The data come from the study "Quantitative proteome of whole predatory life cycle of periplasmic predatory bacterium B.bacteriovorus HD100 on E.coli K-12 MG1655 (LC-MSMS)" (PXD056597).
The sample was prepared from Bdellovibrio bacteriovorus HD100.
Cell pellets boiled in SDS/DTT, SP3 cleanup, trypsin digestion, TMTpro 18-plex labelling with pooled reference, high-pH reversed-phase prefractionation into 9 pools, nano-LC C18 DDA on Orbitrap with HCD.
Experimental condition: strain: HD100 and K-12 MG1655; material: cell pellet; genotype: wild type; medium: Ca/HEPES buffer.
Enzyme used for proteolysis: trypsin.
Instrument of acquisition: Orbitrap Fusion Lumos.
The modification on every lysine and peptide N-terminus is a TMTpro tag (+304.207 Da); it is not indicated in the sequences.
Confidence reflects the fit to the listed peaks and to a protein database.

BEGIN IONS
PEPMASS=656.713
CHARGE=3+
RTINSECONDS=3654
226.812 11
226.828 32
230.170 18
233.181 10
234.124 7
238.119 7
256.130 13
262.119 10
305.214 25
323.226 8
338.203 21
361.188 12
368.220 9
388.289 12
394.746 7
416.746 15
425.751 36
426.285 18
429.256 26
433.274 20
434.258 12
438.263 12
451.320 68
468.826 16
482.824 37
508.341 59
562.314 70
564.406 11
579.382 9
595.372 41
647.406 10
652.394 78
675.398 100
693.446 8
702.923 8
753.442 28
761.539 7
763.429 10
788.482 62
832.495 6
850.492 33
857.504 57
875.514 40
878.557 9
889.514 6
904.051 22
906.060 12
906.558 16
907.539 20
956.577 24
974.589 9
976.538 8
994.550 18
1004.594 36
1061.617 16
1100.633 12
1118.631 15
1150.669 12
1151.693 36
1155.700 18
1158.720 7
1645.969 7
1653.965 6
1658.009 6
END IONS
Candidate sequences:
  QELISVSGPTGSGK (confident)
Modifications: only the fixed ones
Formula: C73[13C]14H148N18[15N]4O28
Intensity explained: 62%
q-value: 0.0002
Protein's organism: Bdellovibrio bacteriovorus
Measured neutral mass: 1967.117 Da
Residues the ladder does not order: none
Annotated peaks:
675.398,b3+
652.394,y4+
562.314,b2+
451.320,y1+
788.482,b4+
508.341,y2+
857.504,b5-H2O+
595.372,y3+
875.514,b5+
425.751,y6++
850.492,y6+
753.442,y5+
305.214,whole tag
956.577,b6-H2O+
433.274,b1+
994.550,y8+
1061.617,b7+
416.746,y6-H2O++
1118.631,b8+
256.130,int(GPT)
1100.633,b8-H2O+
647.406,a3+
368.220,y5-H2O++
974.589,b6+
976.538,y8-H2O+
238.119,int(GPT-H2O)